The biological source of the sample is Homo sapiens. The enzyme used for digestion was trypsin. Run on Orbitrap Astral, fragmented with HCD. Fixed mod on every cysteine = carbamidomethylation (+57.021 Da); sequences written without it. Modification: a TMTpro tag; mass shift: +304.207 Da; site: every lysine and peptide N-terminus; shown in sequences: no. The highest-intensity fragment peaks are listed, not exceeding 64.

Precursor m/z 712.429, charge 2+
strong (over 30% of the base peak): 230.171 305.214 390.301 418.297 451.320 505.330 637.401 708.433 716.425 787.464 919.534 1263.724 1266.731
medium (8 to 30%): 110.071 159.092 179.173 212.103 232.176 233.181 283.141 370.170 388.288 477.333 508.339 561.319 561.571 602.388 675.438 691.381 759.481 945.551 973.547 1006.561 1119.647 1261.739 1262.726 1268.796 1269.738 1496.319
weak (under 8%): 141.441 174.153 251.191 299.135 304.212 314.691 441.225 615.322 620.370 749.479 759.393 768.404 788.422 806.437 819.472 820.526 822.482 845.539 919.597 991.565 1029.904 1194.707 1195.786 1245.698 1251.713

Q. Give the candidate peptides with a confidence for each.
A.
#1 LSPNAWK, probability 99%

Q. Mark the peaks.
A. Imm-W = 159.092 | internal-PN = 212.103 | internal-PNA = 283.141 | internal-SPN = 299.135 | intact tag = 305.214 | internal-SPNA = 370.170 | a1 = 390.301 | b1 = 418.297 | y1 = 451.320 | a2 = 477.333 | b2 = 505.330 | b3 = 602.388 | y2-NH3 = 620.370 | y2 = 637.401 | y3 = 708.433 | b4 = 716.425 | b5 = 787.464 | y4 = 822.482 | y5 = 919.534 | a6 = 945.551 | b6 = 973.547 | y6 = 1006.561
Probable second peptide in the scan: VTVAGLAGK (2+, m/z 712.46): y2 = 508.339 | b4 = 675.438 | y5 = 749.479 | y6 = 820.526 | b6 = 845.539